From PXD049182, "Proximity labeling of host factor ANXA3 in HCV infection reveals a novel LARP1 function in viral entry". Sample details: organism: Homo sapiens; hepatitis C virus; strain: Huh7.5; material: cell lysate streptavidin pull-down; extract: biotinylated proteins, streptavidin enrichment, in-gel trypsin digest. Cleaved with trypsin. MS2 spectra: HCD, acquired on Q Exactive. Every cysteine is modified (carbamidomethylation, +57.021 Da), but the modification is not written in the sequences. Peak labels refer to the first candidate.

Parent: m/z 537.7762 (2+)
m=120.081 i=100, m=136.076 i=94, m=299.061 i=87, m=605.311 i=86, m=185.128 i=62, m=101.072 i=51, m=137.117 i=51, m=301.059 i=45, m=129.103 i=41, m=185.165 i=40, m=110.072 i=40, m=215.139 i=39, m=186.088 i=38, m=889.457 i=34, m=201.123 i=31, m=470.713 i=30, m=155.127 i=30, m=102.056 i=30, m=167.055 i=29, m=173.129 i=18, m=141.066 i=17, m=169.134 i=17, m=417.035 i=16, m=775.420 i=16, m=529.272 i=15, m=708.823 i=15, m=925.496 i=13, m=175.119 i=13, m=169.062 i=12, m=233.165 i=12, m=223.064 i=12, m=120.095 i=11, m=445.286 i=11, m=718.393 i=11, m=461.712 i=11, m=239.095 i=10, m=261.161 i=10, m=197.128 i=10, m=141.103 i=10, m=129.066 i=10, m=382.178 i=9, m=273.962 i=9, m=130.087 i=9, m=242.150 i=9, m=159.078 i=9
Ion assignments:
185.128 y1 +R(+10.01)
445.286 y3 +FL
605.311 y4 +C
718.393 y5 +I
775.420 y6 +G
889.457 y7 +N
186.088 b2 +AN
169.062 b2-NH3
120.081 immonium F
Proposed peptide: ANNGICFLR(+10.01)
Probability correct: 99%
Chemical formula: C39[13C]6H73N11[15N]4O13S
Mass error: +5.8 ppm
Explained intensity: 29%
Bonds covered: 6 of 8
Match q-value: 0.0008
Precursor neutral mass: 1073.538 Da
Stretches of unproven order: A1-N2, F7-L8